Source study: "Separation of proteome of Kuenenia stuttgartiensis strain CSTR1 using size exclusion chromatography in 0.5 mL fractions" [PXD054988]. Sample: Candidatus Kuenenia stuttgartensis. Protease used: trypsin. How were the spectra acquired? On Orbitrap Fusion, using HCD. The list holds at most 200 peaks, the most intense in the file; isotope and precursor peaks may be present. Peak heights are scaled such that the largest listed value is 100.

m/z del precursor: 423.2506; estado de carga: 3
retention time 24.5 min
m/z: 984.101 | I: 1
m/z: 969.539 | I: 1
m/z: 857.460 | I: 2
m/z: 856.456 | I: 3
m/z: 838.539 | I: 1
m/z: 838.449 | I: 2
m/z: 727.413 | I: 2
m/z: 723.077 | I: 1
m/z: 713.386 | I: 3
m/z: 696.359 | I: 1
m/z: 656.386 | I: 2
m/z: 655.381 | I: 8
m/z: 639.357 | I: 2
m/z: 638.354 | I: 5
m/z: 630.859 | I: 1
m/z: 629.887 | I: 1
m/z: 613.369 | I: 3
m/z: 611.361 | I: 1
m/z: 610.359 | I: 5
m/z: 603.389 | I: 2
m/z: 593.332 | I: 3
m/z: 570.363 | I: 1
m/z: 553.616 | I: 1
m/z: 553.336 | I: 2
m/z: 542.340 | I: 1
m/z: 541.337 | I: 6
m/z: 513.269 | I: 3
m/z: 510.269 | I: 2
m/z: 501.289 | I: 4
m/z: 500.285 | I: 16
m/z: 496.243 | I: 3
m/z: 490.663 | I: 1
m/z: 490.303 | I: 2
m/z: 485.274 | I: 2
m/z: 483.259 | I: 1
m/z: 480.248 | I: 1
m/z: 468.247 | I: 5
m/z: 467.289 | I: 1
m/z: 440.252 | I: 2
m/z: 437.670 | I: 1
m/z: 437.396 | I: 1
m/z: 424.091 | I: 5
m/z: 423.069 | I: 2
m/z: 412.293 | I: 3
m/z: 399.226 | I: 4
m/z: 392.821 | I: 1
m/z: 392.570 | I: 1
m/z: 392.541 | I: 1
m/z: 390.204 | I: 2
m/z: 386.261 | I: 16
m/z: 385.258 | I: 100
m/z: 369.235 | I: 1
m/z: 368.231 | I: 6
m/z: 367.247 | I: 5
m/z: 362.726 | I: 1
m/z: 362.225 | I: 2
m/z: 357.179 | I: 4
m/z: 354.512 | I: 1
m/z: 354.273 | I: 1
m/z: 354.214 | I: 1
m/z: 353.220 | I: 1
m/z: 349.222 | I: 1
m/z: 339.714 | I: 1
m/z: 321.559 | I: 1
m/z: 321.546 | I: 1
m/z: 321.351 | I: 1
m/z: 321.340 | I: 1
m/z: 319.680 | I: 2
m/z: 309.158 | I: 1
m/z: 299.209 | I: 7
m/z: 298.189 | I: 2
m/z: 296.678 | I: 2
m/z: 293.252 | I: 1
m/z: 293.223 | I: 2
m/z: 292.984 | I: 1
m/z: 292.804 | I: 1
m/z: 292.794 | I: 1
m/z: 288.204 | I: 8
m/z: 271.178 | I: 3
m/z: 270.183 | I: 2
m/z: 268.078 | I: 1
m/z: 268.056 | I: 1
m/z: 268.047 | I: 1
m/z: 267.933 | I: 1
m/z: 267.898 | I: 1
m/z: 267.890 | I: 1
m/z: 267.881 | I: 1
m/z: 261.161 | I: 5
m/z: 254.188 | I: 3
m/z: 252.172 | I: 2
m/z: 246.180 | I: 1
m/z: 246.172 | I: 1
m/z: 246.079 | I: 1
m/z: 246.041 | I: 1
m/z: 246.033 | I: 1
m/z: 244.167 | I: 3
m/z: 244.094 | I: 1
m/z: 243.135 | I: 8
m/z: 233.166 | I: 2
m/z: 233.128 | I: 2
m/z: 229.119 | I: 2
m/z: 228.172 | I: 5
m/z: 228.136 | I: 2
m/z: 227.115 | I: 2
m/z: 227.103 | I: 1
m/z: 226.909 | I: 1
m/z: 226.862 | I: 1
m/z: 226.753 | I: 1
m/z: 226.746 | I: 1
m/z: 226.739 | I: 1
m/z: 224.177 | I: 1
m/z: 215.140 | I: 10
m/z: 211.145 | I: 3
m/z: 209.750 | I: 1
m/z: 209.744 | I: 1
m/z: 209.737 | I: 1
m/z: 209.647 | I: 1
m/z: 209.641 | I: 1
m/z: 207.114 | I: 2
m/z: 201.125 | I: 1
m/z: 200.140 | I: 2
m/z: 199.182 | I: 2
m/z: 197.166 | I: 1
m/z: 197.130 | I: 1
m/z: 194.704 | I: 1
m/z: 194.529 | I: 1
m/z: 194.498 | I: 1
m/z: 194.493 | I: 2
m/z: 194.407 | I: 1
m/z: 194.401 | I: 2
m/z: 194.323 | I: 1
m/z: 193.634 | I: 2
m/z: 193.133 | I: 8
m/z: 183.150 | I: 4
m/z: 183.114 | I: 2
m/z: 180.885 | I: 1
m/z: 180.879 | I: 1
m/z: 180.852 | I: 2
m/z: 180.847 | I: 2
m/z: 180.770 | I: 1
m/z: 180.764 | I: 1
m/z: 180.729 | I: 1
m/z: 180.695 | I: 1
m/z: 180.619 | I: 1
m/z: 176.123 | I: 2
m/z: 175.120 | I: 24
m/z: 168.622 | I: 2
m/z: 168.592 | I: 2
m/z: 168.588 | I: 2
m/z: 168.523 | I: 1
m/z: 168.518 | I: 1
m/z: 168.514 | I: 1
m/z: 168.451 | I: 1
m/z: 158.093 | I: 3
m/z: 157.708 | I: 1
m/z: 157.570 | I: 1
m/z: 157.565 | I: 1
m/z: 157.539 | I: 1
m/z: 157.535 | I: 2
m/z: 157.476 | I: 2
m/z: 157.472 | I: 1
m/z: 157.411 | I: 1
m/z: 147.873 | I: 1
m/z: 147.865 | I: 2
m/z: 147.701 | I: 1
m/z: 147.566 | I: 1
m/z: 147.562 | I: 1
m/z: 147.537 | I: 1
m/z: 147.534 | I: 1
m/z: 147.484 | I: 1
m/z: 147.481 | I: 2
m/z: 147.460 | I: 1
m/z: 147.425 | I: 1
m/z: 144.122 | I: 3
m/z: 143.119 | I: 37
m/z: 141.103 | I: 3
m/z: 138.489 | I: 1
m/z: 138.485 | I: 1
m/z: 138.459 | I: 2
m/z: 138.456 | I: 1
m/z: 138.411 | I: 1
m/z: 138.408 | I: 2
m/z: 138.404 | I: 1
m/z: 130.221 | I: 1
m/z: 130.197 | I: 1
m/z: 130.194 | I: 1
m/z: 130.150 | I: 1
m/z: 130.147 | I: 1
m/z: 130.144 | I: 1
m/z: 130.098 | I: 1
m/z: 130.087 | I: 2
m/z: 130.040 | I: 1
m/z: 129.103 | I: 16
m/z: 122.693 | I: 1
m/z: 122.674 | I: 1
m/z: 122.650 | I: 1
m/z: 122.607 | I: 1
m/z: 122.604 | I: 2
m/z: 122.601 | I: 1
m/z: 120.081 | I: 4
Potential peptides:
* [+57.0215]-IKIENIDPLR (leaning, 70%)
Peak assignments: 141.103 b2-H2O 2+, 143.119 a1, 144.122 a1 isotope, 158.093 y1-NH3, 175.120 y1, 176.123 y1 isotope, 183.150 int PL-CO, 193.133 y3 2+, 193.634 y3 2+ isotope, 200.140 int NI-CO, 201.125 int ID-CO, 211.145 int PL, 215.140 int IE-CO, 228.136 int NI, 229.119 int ID, 243.135 int IE, 244.094 int EN, 271.178 y2-NH3, 288.204 y2, 299.209 b2, 319.680 b5-NH3 2+, 357.179 int IEN, 367.247 y3-H2O, 368.231 y3-NH3, 369.235 y3-NH3 isotope, 385.258 y3, 386.261 y3 isotope, 412.293 b3, 483.259 y4-NH3, 485.274 y8 2+, 500.285 y4, 501.289 y4 isotope, 541.337 b4, 542.340 b4 isotope, 613.369 y5, 638.354 b5-NH3, 639.357 b5-NH3 isotope, 655.381 b5, 656.386 b5 isotope, 727.413 y6, 838.449 y7-H2O, 856.456 y7, 857.460 y7 isotope, 969.539 y8